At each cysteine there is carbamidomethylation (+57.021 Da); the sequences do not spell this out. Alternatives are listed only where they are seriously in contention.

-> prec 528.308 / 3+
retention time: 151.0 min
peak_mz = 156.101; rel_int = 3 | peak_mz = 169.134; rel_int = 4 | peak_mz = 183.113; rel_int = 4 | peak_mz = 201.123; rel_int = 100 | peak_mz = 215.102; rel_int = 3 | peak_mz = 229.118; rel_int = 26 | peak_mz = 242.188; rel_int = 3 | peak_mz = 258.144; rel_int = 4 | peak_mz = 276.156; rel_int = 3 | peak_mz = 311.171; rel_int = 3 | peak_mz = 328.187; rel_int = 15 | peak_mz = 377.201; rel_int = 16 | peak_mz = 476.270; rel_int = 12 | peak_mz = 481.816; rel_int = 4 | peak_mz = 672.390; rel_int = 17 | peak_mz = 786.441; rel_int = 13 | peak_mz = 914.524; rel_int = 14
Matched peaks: 201.123: a2 | 215.102: internal VD | 229.118: b2 | 242.188: internal IK | 258.144: y2-H2O | 276.156: y2 | 311.171: internal NPV | 328.187: b3 | 377.201: y3 | 476.270: y4 | 672.390: y6 | 786.441: y7 | 914.524: y8
Leading candidate: DLVDIIKNPVVTEK (very strong)
PTMs: none; Intensity explained: 94%; Cleavages seen: 8 of 13

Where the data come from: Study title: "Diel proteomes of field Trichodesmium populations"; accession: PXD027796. Field populations of the nitrogen-fixing cyanobacterium Trichodesmium were sampled over a diel cycle in the subtropical Atlantic to follow day-night oscillations of the proteome. Colonies were collected in biological triplicate at several time points, and the study asks how photosynthesis and nitrogen fixation can occur together during the day. Sample details: organism: Trichodesmium; material: colonies of mixed morphology; setting: open ocean surface, subtropical Atlantic; extract: SDS protein extract, tryptic digest. Digestion was done with trypsin. For these measurements the instrument was Q Exactive HF.